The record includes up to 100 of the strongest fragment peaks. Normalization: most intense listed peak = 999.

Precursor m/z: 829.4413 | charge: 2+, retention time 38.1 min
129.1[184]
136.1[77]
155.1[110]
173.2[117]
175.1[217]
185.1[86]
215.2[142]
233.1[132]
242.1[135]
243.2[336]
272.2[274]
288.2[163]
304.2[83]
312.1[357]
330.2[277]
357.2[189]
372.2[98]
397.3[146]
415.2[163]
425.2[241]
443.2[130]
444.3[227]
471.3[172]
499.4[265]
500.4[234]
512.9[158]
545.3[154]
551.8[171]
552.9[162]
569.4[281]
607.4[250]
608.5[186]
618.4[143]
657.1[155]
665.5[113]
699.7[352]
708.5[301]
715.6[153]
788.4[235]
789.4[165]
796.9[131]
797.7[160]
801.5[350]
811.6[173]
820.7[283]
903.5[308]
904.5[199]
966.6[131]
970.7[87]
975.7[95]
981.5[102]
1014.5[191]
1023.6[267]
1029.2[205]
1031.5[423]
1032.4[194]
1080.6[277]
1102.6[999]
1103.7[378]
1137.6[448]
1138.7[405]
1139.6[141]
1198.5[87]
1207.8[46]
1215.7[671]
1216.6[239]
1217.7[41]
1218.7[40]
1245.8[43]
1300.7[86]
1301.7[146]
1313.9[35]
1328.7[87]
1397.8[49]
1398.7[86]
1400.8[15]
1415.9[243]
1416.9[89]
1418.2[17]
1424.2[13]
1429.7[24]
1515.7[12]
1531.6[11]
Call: LESILAQDQDLKER, very high
Mods: none
Elemental formula: C70H120N20O26
Cleavages seen: 10 of 13
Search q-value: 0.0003
Measured neutral mass: 1656.868 Da
Annotation: y1 (175.1) | y2 (304.2) | y4 (545.3) | y6 (788.4) | y7 (903.5) | y8 (1031.5) | y9 (1102.6) | y9^2 (551.8) | y10 (1215.7) | y11 (1328.7) | y12 (1415.9) | y12^2 (708.5) | b2 (243.2) | b3 (330.2) | b4 (443.2) | y8-NH3 (1014.5) | y12-H2O (1397.8) | y12-H2O^2 (699.7) | b3-H2O (312.1) | b4-H2O (425.2) | b9-NH3 (981.5) | a2 (215.2) | y3-NH3 or a4 (415.2) | precursor-H2O^2 (820.7) | y7+i (904.5) | y8+i (1032.4) | y9+i (1103.7) | y10+i (1216.6) | y12+i (1416.9)

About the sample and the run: Sample from Homo sapiens. The protease used was trypsin. Fragment spectra were generated by HCD and measured on Orbitrap Fusion. Fragment tolerance: 0.5 m/z.